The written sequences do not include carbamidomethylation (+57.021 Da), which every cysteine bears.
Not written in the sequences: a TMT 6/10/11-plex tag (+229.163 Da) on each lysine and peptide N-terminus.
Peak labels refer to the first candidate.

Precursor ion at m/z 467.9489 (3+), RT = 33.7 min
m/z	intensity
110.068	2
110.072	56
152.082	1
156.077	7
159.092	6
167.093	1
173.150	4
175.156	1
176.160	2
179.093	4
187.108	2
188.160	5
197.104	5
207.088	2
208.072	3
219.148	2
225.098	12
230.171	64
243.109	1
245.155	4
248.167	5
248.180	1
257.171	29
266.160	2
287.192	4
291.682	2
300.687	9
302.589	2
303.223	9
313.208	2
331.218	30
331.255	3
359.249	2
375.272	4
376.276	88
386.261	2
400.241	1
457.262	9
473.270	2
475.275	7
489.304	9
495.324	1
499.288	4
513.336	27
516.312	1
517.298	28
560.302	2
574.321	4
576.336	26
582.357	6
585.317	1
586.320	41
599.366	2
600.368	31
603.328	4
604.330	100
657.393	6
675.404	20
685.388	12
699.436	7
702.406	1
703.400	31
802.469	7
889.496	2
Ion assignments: 376.276 y1+, 513.336 y2+, 257.171 y2++, 600.368 y3+, 300.687 y3++, 699.436 y4+, 331.218 b1+, 517.298 b2+, 604.330 b3+, 703.400 b4+, 802.469 b5+, 889.496 b6+, 359.249 y1-NH3+, 495.324 y2-H2O+, 582.357 y3-H2O+, 291.682 y3-H2O++, 499.288 b2-H2O+, 586.320 b3-H2O+, 685.388 b4-H2O+, 303.223 a1+, 489.304 a2+, 576.336 a3+, 675.404 a4+, 187.108 internal SV, 197.104 internal SH-CO, 207.088 internal SH-H2O, 225.098 internal SH, 110.072 Imm-H, 159.092 Imm-W, 230.171 intact tag
Suggested sequence: TWSVVSHK, secure, 99%
Modified residues: only the fixed ones
Elemental formula: C59[13C]8H106N14[15N]2O16
Error: +4.8 ppm
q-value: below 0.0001
Protein match: Titin (Ttn, A2ASS6)
Location: 29200-29207
Protein's organism: Mus musculus
Order not shown by the fragments: none

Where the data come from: The sample was obtained from Mus musculus. Gastrocnemius or tibialis anterior lysed in SDC, trypsin digested, TMT 10-plex labeled, high-pH fractionated into 12 fractions; nanoLC (EASY-nLC 1000, C18, 90 min gradient) on Q Exactive HF, HCD. Conditions of this sample: material: skeletal muscle. Digest: trypsin. Acquisition instrument: Q Exactive HF.